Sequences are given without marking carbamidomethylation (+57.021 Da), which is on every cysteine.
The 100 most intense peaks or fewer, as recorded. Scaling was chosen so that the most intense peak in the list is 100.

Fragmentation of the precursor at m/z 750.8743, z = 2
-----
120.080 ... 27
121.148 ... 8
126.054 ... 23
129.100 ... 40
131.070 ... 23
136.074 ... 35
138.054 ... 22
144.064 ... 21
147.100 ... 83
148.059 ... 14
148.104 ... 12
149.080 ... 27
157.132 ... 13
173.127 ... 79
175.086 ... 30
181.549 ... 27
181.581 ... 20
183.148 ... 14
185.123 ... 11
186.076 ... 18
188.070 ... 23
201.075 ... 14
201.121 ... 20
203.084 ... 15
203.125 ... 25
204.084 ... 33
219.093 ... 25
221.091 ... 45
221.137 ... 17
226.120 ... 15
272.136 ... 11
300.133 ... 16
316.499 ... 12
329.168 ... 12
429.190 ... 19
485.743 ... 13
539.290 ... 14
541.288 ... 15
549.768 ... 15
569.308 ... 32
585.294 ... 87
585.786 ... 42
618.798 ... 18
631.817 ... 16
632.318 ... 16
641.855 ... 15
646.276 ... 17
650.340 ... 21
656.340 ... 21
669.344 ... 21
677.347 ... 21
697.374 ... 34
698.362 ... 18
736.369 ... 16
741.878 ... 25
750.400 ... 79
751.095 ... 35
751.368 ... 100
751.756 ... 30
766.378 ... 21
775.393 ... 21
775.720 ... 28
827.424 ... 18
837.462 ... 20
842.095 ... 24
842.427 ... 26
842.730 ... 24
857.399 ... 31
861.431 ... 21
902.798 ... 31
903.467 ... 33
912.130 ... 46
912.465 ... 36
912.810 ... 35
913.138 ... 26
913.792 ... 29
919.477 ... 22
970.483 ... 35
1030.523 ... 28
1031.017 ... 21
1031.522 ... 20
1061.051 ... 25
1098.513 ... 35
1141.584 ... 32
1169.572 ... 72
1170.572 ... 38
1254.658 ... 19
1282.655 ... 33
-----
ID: RDSPIQCIQAIAE [0.99]
PTMs: only the fixed ones
Elemental formula: C62H105N19O22S
Share of listed intensity explained: 21%
Cleavages seen: 9 of 12
Protein's organism: Homo sapiens
Neutral mass: 1499.734 Da
Order not shown by the fragments: R1-D2, S3-I5
Identified fragments: b10(2+) = 585.29, b10 = 1169.57, b10+i = 1170.57, b8 = 970.48, b6 = 697.37, b11 = 1282.66, b5 = 569.31, a10 = 1141.58, b7 = 857.40, parent-18(2+) = 741.88, b12(2+) = 677.35, a11 = 1254.66, b9(2+) = 549.77, y1 = 148.06, b8(2+) = 485.74, b2 = 272.14

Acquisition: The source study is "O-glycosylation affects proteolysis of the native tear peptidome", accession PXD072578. The sample was taken from Homo sapiens. Endogenous (native) tear fluid peptides were profiled to characterise circulating O-glycopeptides and how O-glycan proximity affects proteolytic cleavage. Tear fluid from two individual donors and one pooled sample was analysed label-free without enzymatic digestion. Recorded for this sample: material: tear fluid; extract: endogenous peptides (10 kDa filtrate). Note that the peptides were measured with no protease digestion. Instrument = Orbitrap Eclipse; fragmentation = HCD.